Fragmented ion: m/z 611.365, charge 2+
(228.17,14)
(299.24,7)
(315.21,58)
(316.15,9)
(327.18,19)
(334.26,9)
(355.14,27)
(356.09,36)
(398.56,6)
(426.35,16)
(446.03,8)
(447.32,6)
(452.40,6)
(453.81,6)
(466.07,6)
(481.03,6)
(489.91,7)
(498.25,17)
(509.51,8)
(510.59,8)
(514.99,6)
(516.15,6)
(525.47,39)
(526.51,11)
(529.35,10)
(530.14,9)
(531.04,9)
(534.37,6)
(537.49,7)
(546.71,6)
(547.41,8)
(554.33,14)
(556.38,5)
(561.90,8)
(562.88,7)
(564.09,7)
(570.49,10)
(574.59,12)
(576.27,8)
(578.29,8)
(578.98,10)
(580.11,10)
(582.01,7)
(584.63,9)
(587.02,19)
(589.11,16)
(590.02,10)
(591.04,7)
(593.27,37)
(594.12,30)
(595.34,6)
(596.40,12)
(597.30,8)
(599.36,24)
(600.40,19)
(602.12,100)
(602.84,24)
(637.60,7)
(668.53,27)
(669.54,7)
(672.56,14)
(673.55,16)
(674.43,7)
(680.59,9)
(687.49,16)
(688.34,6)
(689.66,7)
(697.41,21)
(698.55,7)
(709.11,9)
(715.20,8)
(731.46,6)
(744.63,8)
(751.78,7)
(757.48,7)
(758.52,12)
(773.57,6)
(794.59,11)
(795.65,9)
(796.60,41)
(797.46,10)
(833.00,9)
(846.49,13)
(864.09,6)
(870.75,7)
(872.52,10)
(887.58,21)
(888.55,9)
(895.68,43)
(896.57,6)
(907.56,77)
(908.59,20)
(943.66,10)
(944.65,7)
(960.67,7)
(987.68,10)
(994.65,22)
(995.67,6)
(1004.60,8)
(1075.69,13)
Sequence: GAVVVQE[Methyl]PIPAK - very likely
Mods: methylation on E7
Molecular formula: C56H96N14O16
Theoretical neutral mass: 1220.7129 Da
Matched intensity: 44%
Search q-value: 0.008
Residues the ladder does not order: G1-A2
Labelled peaks: precursor-H2O^2 at 602.12; b9 at 907.56; y3 at 315.21; y8 at 895.68; y7 at 796.60; y5 at 525.47; y6 at 668.53; y9 at 994.65; b7 at 697.41; b9 isotope at 908.59; b4 at 327.18; b5 at 426.35; b6 at 554.33; b3 at 228.17; b11 at 1075.69; y5 isotope at 526.51; b8 at 794.59; b10-NH3 at 987.68; y7 isotope at 797.46; y10^2 at 547.41; b10 at 1004.60; b6-NH3 at 537.49; b7 isotope at 698.55; a4 at 299.24; y8 isotope at 896.57; y9 isotope at 995.67

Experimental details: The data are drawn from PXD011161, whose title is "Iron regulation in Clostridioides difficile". Organism(s): Clostridioides difficile 050-P50-2011. Recorded for this sample: material: cells (cytoplasmic proteome); genotype: wild type; treatment: low iron; dose: 0.2 µM iron; time: exponential growth phase; medium: Clostridium difficile minimal medium (CDMM). Enzyme: trypsin. Data were collected with CID fragmentation on LTQ Orbitrap Elite. The fragment scans are low resolution (about ±0.5 m/z).